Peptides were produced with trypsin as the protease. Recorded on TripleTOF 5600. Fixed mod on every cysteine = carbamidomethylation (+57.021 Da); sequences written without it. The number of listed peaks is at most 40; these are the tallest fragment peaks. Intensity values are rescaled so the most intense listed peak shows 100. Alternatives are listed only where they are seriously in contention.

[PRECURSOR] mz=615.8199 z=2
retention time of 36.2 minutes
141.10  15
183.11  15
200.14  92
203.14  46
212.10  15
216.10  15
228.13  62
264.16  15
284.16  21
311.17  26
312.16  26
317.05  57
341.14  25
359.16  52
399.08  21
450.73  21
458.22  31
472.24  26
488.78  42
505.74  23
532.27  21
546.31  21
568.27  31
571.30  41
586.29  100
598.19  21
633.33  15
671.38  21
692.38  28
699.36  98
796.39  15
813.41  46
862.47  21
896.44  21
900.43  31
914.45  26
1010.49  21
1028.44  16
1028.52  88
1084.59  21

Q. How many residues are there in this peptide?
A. Residue count: 11.

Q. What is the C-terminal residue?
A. The residue is alanine (A).

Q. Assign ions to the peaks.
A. y2+ +LA (203.14) | y5+ +NSQ (532.27) | b2+ +NI (228.13) | b4+ +TE (458.22) | b5+ +Q (586.29) | b6+ +I (699.36) | b7+ +N (813.41) | b8+ +S (900.43) | b9+ +Q (1028.52) | b3-H2O+ (311.17) | b3-NH3+ (312.16) | b5-H2O+ (568.27) | b7-NH3+ (796.39) | b9-H2O+ (1010.49) | a2+ (200.14) | internal SQ (216.10) | internal ITEQ (472.24)

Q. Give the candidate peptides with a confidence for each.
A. NITEQINSQLA, high

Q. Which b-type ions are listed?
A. b2, b4, b5, b6, b7, b8 and b9.

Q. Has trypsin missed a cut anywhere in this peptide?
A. None present.

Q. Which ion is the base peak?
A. The ion b5+ accounts for m/z 586.29: the first 5 residues (NITEQ), charge 1+.